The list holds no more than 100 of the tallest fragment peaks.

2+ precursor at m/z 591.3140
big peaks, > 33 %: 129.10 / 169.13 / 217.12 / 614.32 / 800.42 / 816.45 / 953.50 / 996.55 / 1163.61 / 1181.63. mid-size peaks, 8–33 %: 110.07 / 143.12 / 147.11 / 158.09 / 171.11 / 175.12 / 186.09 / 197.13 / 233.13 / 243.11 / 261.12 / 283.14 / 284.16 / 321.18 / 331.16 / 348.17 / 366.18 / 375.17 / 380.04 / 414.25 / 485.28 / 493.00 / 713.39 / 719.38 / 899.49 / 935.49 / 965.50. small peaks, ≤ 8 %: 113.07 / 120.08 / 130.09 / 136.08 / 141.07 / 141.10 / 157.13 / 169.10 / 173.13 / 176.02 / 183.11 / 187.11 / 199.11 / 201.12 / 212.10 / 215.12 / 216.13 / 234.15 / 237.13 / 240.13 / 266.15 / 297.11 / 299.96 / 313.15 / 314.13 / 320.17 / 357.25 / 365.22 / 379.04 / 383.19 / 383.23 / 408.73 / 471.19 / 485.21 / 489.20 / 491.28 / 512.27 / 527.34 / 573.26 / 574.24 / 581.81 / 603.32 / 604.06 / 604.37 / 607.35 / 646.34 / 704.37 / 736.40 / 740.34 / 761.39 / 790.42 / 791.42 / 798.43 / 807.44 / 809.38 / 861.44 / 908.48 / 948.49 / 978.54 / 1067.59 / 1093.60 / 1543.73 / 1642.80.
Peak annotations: {"175.12": "y1 +R", "414.25": "y4 +PAA", "485.28": "y5 +A", "614.32": "y6 +E", "713.39": "y7 +V", "800.42": "y8 +S", "899.49": "y9 +V", "996.55": "y10 +P", "1067.59": "y11 +A", "186.09": "b2 +NA", "283.14": "b3 +P", "978.54": "y10-H2O", "158.09": "a2", "1181.63": "parent", "240.13": "int. APA", "266.15": "int. PVS-H2O", "284.16": "int. PVS", "383.23": "int. PVSV", "512.27": "int. PVSVE"}
Peptide call: NAPVSVEAPAAR
Assignment confidence: probable
Alternative assignments: -
Elemental formula: C50H84N16O17; Calculated mass: 1180.6200 Da; Precursor mass error: -5.6 ppm; Matched intensity: 37%; Bond coverage: 9 of 11; Neutral mass: 1180.613 Da; Order not fixed by the main ion series: P9-A11

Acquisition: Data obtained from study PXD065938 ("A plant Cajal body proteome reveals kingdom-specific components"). The analysed material came from Nicotiana benthamiana. The sample: material: leaf nuclear fractions and isolated Cajal bodies; extract: fluorescence-activated sorted nuclei and particles, crosslink reversed; method: label-free, Orbitrap Exploris 480, top20 HCD; pooled peak list. Enzyme used for proteolysis: trypsin. Fragments with a clear isotope pattern were recalculated as singly charged ions.